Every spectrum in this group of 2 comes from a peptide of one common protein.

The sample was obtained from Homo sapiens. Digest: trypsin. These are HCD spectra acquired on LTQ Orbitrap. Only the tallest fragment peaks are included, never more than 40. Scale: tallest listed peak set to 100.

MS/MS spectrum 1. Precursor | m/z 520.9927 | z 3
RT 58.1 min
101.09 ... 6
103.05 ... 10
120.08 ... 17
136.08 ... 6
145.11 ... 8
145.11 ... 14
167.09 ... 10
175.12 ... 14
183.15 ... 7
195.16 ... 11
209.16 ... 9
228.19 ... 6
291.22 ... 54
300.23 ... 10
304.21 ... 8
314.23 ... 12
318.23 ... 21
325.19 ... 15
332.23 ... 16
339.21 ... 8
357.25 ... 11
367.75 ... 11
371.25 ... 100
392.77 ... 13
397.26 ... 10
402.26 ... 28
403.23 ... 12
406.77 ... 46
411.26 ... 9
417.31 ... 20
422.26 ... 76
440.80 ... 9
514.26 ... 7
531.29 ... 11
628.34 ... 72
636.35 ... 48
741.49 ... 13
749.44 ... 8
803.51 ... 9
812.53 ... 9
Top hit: [iTRAQ4plex]-K[iTRAQ4plex]PLNALDVMK[iTRAQ4plex] (fairly high, 90%)
What each peak is:
mz,ion
371.25,b4^2
422.26,y2
291.22,y1
636.35,y4
406.77,b5^2
417.31,b1
741.49,b4
314.23,b3^2
209.16,b1^2
812.53,b5
749.44,y5

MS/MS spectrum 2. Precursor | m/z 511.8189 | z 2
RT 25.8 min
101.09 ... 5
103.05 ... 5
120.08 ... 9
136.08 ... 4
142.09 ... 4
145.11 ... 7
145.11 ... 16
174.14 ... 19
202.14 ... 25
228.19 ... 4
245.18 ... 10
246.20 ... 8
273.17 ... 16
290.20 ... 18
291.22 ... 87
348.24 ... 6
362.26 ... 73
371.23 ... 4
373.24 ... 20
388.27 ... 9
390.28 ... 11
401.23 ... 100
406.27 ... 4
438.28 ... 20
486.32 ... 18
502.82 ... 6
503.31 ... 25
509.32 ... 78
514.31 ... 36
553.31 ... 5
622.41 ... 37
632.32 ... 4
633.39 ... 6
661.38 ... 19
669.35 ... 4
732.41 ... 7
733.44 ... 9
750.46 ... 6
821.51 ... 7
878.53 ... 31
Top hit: [iTRAQ4plex]-GAQLFAK[iTRAQ4plex] (high, 99%)
What each peak is:
mz,ion
401.23,b3
291.22,y1
509.32,y3
362.26,y2
622.41,y4
514.31,b4
503.31,precursor-NH3^2
202.14,b1
373.24,a3
661.38,b5
174.14,a1
486.32,a4
273.17,b2
245.18,a2
733.44,y5-NH3
120.08,imm F
821.51,y6
732.41,b6
633.39,a5
502.82,precursor-H2O^2
750.46,y5

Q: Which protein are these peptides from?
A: Synaptopodin-2 (SYNPO2, Q9UMS6).

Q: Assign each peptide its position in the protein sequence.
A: GAQLFAK (872-878), KPLNALDVMK (957-966).

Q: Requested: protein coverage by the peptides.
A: That is 17 of 1093 residues, so 2%.